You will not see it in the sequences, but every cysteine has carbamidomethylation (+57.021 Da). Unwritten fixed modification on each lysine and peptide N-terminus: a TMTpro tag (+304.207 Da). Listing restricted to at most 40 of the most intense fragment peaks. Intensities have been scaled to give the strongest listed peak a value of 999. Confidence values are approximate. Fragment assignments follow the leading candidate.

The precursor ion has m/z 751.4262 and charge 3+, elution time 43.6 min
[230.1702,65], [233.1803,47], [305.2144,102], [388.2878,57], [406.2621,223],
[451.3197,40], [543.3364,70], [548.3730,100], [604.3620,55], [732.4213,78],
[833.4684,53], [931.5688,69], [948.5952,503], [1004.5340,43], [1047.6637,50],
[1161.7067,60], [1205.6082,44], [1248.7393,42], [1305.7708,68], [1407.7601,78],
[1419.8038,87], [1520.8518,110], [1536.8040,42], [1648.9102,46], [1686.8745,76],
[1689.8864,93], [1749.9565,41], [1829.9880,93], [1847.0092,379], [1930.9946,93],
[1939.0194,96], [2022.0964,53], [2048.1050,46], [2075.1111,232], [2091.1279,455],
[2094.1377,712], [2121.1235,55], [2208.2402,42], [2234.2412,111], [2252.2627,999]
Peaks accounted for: 948.5952 y5 | 1047.6637 y6 +V | 1161.7067 y7 +N | 1248.7393 y8 +S | 1305.7708 y9 +G | 1419.8038 y10 +N | 1520.8518 y11 +T | 1648.9102 y12 +Q | 1749.9565 y13 +T | 1847.0092 y14 +P | 406.2621 b1 +T | 604.3620 b3 +PT | 732.4213 b4 +Q | 833.4684 b5 +T | 1004.5340 b7 +NG | 1205.6082 b9 +SN | 931.5688 y5-17 | 1829.9880 y14-17 | 2252.2627 parent | 305.2144 intact tag
Possible sequences:
#1 TPTQTNGSNVPFKPR: 99%
Modified residues: only the fixed ones
Calculated monoisotopic mass: 2251.2570 Da
Precursor error: -0.1 ppm
Cleavages seen: 10 of 14
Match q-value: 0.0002
Protein: General transcription factor II-I (Gtf2i, Q5U2Y1)
Protein positions: 684-698
Species: Rattus norvegicus
Residues the ladder does not order: P11-R15

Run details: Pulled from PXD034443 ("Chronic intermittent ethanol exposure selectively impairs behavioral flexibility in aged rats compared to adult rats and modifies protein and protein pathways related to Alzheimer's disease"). The material is from Rattus norvegicus. Experimental condition: material: hippocampus; time: aged (70 weeks old at start); tmt mix: ethanol gavage and water gavage rats; fraction: 12. Cleavage enzyme: trypsin. The experiment used Q Exactive HF as its mass spectrometer.